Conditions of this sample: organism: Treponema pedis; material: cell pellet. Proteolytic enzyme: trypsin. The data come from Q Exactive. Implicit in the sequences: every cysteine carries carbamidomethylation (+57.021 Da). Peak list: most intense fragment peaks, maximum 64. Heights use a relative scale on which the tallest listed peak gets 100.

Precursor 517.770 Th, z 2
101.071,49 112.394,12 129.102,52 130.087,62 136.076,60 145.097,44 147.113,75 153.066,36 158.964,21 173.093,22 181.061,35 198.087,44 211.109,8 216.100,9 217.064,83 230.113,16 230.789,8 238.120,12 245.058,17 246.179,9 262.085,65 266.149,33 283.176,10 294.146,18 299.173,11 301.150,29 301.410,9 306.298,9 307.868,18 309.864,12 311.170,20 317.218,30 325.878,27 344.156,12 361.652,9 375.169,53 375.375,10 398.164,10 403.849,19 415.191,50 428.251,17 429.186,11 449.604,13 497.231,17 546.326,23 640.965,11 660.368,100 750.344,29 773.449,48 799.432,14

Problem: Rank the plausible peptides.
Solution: M(+15.99)NINTQAVK
Est. probability: 0.99
Alternatives: none in contention

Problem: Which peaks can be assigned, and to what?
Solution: 660.368 y6, 147.113 y1, 262.085 b2, 130.087 y1-NH3, 375.169 b3, 129.102 y1-H2O, 415.191 int NTQA, 101.071 Q immonium, 773.449 y7, 198.087 b2-CH4SO, 317.218 y3, 301.150 int TQA, 546.326 y5, 311.170 b3-CH4SO, 245.058 b2-NH3, 428.251 y4-NH3, 344.156 int NTQ, 299.173 int QAV, 246.179 y2

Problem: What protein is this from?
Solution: Ribosomal subunit interface protein (TPE_1978, S5ZPA6, Treponema pedis), residues 14 to 22.

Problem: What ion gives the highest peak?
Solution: The peak at m/z 660.368 is y6: the last 6 residues (NTQAVK), charge 1+.

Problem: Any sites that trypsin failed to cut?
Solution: Missed sites: 0.